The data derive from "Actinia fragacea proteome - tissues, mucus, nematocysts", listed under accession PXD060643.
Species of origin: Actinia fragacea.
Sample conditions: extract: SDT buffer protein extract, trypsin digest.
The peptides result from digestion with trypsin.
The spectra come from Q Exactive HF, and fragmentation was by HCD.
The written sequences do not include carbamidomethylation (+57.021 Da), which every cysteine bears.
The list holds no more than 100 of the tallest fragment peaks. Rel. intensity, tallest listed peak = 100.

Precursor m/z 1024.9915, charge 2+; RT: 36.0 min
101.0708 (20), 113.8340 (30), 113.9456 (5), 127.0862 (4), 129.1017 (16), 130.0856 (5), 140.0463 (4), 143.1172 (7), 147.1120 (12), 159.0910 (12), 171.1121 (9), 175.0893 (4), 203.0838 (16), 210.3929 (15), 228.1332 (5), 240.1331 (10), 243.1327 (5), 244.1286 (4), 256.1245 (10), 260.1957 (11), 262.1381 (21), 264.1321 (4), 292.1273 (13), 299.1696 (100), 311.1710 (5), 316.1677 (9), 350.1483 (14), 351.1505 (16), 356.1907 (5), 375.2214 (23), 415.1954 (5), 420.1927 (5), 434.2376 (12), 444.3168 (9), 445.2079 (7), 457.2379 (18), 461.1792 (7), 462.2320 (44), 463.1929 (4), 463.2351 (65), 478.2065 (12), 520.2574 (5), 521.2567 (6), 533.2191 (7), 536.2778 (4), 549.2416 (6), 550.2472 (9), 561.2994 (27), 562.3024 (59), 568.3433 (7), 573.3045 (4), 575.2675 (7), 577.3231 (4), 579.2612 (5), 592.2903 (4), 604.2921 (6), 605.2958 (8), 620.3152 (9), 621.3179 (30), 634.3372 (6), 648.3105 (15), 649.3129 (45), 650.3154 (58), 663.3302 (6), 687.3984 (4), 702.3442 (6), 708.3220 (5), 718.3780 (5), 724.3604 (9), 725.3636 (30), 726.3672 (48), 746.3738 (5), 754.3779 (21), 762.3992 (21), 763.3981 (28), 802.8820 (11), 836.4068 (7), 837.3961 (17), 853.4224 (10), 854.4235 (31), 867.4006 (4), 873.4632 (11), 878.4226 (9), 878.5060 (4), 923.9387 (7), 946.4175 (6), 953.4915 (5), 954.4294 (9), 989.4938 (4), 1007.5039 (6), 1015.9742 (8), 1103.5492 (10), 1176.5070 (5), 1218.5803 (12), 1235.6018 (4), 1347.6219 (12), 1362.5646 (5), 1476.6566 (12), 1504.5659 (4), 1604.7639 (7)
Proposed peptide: AMIEKEEDTEGEGADALIK (high, 90%)
Modified residues: none; Theoretical neutral mass: 2047.9620 Da; Share of listed intensity explained: 16%; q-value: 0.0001; Peptide ends: one end was not made by the enzyme; Order not shown by the fragments: A1-M2, T9-E10, G11-E12, G13-D15, A16-L17
Peaks accounted for: {"129.10": "y1-H2O", "130.09": "y1-NH3", "147.11": "y1", "175.09": "a2", "203.08": "b2", "260.20": "y2", "316.17": "b3", "444.32": "y4", "445.21": "b4", "573.30": "b5", "687.40": "y7", "702.34": "b6", "802.88": "y15 2+", "867.40": "y16 2+", "873.46": "y9", "923.94": "y17 2+", "946.42": "b8", "1015.97": "precursor-H2O 2+", "1103.55": "y11", "1176.51": "b10", "1218.58": "y12", "1347.62": "y13", "1362.56": "b12", "1476.66": "y14", "1604.76": "y15"}